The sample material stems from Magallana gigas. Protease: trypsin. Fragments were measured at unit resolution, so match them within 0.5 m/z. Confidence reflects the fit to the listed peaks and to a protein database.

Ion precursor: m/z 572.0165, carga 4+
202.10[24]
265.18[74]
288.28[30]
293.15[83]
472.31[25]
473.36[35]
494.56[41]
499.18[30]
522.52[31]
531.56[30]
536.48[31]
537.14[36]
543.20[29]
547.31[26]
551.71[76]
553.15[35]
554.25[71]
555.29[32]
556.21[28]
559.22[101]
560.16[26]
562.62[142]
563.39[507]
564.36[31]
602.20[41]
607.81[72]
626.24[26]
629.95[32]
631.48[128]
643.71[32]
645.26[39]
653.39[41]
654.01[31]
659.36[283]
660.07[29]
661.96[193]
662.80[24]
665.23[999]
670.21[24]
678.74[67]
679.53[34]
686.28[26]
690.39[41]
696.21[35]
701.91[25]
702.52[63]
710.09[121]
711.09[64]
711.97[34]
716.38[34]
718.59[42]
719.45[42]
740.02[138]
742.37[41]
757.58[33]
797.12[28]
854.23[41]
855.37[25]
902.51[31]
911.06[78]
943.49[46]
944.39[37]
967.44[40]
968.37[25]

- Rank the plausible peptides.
  YETANNNGVAHFLEHM[+15.9949]FFK
Confidence: 0.99

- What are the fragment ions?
  967.44: y7, 661.96: y10^2+, 740.02: y12^2+, 911.06: y15^2+, 631.48: y16^3+, 665.23: y17^3+, 293.15: b2, 265.18: a2, 968.37: y7 13C

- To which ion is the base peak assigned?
  m/z 665.23, ion y17^3+, the last 17 residues (TANNNGVAHFLEHMFFK), charge 3+.

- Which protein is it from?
  Mitochondrial-processing peptidase subunit beta (A0A8W8LKQ2), residues 76 to 94; it is shared, with other genes numbering 2.

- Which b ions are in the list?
  b2.

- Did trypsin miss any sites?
  Zero missed sites.